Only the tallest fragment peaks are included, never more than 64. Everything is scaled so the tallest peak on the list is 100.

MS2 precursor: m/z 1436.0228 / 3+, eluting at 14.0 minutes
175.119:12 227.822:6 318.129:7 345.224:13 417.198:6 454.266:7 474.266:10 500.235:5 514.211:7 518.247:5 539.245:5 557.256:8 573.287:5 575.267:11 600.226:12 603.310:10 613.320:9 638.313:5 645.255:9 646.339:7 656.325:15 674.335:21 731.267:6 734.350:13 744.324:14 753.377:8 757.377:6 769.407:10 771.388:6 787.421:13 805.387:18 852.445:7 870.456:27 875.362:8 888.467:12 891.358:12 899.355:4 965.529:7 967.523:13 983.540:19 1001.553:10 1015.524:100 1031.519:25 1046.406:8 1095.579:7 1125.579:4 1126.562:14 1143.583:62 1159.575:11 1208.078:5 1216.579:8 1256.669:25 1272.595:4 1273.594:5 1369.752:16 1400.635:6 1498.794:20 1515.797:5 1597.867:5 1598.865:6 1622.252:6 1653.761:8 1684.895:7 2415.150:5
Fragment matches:
y1+ +R	175.119
y3+ +GL	345.224
y4+ +E	474.266
y5+ +E	603.310
y6+ +M	734.350
y7+ +A	805.387
y9+ +PI	1015.524
y10+ +Q	1143.583
y11+ +I	1256.669
y12+ +L	1369.752
y13+ +E	1498.794
y14+ +V	1597.867
y15+ +S	1684.895
y22+	2415.150
y22++	1208.078
y23++ +M	1273.594
b3+ +TTD	318.129
b4+ +V	417.198
b5+ +T	518.247
b6+ +G	575.267
b7+ +V	674.335
b8+ +I	787.421
b9+ +T	888.467
b10+ +L	1001.553
y10-H2O+	1125.579
y10-NH3+	1126.562
b5-H2O+	500.235
b6-H2O+	557.256
b7-H2O+	656.325
b8-H2O+	769.407
b9-H2O+	870.456
b10-H2O+	983.540
a7+	646.339
internal PEGTE	514.211
internal PGDNTD	600.226
y14+ isotope	1598.865
Likeliest peptide: TTDVTGVITLPEGTEM(+15.99)VMPGDNTDMSVELIQPIAMEEGLR
Confidence: 80%
Runners-up: TTDVTGVITLPEGTEMVM(+15.99)PGDNTDMSVELIQPIAMEEGLR (20%)
Same sequence; the site is what is uncertain.

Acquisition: Sample details: material: bacterial colonies isolated from retail chicken meat; medium: selective agar, microaerobic, 37 °C; extract: whole-cell lysate, in-gel trypsin digest. The digestion used trypsin. The experiment used Orbitrap Exploris 240 as its mass spectrometer.